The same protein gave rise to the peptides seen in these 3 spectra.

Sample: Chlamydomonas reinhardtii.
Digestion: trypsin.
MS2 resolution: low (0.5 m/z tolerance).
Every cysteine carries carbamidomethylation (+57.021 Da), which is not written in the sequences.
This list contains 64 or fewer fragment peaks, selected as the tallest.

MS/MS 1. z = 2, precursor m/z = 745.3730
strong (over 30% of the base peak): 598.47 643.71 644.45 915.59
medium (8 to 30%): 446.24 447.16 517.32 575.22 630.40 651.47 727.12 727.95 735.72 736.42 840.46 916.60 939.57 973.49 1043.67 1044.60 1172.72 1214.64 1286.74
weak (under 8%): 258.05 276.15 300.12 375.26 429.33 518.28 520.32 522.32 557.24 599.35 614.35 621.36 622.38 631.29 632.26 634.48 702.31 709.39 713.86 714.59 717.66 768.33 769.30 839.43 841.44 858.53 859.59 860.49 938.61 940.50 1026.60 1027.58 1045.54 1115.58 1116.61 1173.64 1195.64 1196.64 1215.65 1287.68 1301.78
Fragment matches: 276.15: y2, 375.26: y3, 446.24: y4, 517.32: y5, 630.40: y6, 858.53: y8, 915.59: y9, 1043.67: y10, 522.32: y10++, 1172.72: y11, 1301.78: y12, 651.47: y12++, 575.22: b5, 632.26: b6, 860.49: b8, 973.49: b9, 1115.58: b11, 1214.64: b12, 840.46: y8-H2O, 300.12: b3-H2O, 557.24: b5-H2O, 614.35: b6-H2O, 1196.64: b12-H2O, 736.42: parent-H2O++, 518.28: y5 M+1, 859.59: y8 M+1, 916.60: y9 M+1, 1116.61: b11 M+1, 1173.64: y11 M+1, 1215.65: b12 M+1
What it could be:
1. STEEQGLDLAAVEK [very high]

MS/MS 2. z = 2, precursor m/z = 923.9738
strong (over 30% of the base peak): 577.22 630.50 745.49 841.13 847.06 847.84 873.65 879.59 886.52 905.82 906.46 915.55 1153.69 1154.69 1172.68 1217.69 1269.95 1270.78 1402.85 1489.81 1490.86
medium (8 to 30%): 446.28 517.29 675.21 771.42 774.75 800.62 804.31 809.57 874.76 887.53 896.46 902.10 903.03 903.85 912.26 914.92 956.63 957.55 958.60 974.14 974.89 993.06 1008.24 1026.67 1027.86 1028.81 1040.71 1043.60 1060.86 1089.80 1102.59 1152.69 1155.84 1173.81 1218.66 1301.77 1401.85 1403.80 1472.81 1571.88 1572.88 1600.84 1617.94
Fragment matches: 446.28: y4, 517.29: y5, 630.50: y6, 745.49: y7, 1043.60: y10, 1172.68: y11, 1301.77: y12, 1402.85: y13, 1489.81: y14, 1617.94: y15, 809.57: y15++, 873.65: y16++, 804.31: b7, 1102.59: b10, 1217.69: b11, 1401.85: b13, 1472.81: b14, 1571.88: b15, 1026.67: y10-NH3, 1600.84: y15-NH3, 800.62: y15-H2O++, 914.92: parent-H2O++, 1027.86: y10-NH3 M+1, 1173.81: y11 M+1, 1218.66: b11 M+1, 1403.80: y13 M+1, 1490.86: y14 M+1, 1572.88: b15 M+1
What it could be:
1. TKQSTEEQGLDLAAVEK [very high]

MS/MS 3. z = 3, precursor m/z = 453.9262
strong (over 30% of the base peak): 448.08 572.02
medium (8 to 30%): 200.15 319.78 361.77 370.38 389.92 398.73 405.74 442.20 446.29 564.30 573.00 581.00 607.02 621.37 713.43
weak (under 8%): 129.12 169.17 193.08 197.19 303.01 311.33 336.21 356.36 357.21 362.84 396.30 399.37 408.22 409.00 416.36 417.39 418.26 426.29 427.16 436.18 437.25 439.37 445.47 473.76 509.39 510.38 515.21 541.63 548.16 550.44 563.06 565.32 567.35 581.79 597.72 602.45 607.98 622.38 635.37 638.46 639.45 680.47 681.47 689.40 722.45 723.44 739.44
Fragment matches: 564.30: y4, 621.37: y5, 722.45: y6, 426.29: y7++, 581.00: y10++, 200.15: b2, 396.30: b4, 509.39: b5, 638.46: b6, 319.78: b6++, 739.44: b7, 370.38: b7++, 398.73: b8++, 550.44: b10++, 607.02: b11++, 572.02: y10-H2O++, 389.92: b8-H2O++, 448.08: parent-H2O+++, 565.32: y4 M+1, 622.38: y5 M+1, 639.45: b6 M+1, 723.44: y6 M+1
What it could be:
1. AKPVIETGFRIE [very high]

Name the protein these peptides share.
Hyaluronan/mRNA-binding protein domain-containing protein (CHLRE_09g393358v5, A8J087).

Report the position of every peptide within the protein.
TKQSTEEQGLDLAAVEK (235-251), STEEQGLDLAAVEK (238-251), AKPVIETGFRIE (269-280).

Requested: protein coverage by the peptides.
29 of 361 residues, which is 8%.